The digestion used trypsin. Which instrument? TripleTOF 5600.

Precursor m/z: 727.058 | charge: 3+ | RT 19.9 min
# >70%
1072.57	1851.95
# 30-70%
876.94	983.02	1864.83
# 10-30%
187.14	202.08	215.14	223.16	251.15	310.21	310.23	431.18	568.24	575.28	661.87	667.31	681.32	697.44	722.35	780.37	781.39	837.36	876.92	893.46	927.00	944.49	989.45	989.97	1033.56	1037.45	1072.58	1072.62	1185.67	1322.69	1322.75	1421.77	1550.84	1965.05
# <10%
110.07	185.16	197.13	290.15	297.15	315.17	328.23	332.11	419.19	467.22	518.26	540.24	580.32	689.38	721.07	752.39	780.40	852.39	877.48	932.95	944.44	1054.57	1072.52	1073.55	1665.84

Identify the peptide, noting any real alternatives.
LTIVSDEVHLPYDRPPLSK
Match probability: 90%

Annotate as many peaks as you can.
m/z 1851.95: y16
m/z 983.02: y17++
m/z 876.94: y15++
m/z 310.21: b3-H2O
m/z 1965.05: y17
m/z 215.14: b2
m/z 697.44: y6
m/z 1322.75: y11
m/z 187.14: a2
m/z 1185.67: y10
m/z 431.18: int. VSDE
m/z 1072.58: y9
m/z 1550.84: y13
m/z 1033.56: y18++
m/z 1421.77: y12
m/z 661.87: y11++
m/z 1054.57: y9-H2O
m/z 721.07: p-H2O+++
m/z 110.07: Imm-H
m/z 1665.84: y14
m/z 328.23: b3
m/z 332.11: int. SDE

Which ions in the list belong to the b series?
b2 and b3.

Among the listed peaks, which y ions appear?
y6, y9, y10, y11, y12, y13, y14, y15, y16, y17 and y18.

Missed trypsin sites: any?
Zero.